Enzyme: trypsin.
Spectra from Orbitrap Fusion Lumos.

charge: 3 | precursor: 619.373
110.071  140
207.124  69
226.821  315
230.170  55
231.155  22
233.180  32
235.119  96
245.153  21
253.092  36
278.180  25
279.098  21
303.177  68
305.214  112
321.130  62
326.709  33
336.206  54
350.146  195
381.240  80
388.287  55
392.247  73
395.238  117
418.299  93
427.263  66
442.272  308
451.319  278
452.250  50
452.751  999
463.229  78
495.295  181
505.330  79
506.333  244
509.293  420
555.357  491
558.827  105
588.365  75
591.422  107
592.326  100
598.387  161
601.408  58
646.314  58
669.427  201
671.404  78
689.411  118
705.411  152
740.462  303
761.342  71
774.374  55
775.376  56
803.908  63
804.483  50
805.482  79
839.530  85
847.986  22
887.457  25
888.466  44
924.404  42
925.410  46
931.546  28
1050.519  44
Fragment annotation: {"451.32": "y1 +K(+304.21)", "598.39": "y2 +F", "669.43": "y3 +A", "740.46": "y4 +A", "839.53": "y5 +V", "442.27": "b1 +(+304.21)-H", "555.36": "b2 +L", "278.18": "b2^2+", "326.71": "b3^2+ +P", "395.24": "b4^2+ +H", "452.75": "b5^2+ +D", "509.29": "b6^2+ +L", "558.83": "b7^2+ +V", "207.12": "int. PH-CO", "235.12": "int. PH", "253.09": "int. HD", "350.15": "int. PHD", "463.23": "int. LPHD", "110.07": "H immonium", "305.21": "intact tag"}
Candidates: {"(+304.21)-HLPHDLVAAFK(+304.21)": "firm, 99%"}
Modifications: a TMTpro tag on the N-terminus and a TMTpro tag on K11; Molecular formula: C75[13C]14H140N18[15N]4O20; Monoisotopic mass: 1855.0965 Da; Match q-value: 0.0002; Measured neutral mass: 1855.097 Da; Stretches of unproven order: none
Probable co-eluting peptide: (+304.21)-SPVTLEYDLDDAGR/3 at m/z 618.98, with y3 303.18, b3 588.37, y6 646.31, b4 689.41, y7 761.34, y8 924.40, b6 931.55